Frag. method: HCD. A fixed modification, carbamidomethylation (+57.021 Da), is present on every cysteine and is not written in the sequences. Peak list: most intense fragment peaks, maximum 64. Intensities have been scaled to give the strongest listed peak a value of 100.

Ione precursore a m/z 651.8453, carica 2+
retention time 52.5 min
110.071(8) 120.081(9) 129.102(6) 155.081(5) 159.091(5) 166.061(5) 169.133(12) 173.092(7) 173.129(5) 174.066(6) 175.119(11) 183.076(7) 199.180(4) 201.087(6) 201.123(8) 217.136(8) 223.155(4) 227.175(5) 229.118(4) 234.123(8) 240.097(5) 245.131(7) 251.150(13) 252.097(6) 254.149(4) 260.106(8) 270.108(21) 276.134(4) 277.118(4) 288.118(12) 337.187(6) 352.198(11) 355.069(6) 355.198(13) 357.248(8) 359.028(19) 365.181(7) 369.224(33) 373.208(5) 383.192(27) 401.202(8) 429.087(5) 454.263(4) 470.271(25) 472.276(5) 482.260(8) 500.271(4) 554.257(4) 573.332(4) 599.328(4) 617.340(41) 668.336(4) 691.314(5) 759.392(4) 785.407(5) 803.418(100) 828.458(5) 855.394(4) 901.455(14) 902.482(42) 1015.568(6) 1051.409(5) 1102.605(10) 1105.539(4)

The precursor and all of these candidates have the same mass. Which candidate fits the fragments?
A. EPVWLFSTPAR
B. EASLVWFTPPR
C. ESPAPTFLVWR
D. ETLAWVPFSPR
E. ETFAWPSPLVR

B

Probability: 99%
Assignments:
- immonium F, 120.081
- immonium W, 159.091
- a(2), 173.092
- internal SL-CO, 173.129
- y(1), 175.119
- b(2)-H2O, 183.076
- b(2), 201.087
- internal SL, 201.123
- b(3)-H2O, 270.108
- b(3), 288.118
- y(3)-NH3, 352.198
- y(3), 369.224
- a(4), 373.208
- b(4)-H2O, 383.192
- b(4), 401.202
- y(4), 470.271
- a(5), 472.276
- b(5)-H2O, 482.260
- b(5), 500.271
- y(5)-H2O, 599.328
- y(5), 617.340
- b(6)-H2O, 668.336
- y(6)-H2O, 785.407
- y(6), 803.418
- y(7), 902.482
- y(8), 1015.568
- y(9), 1102.605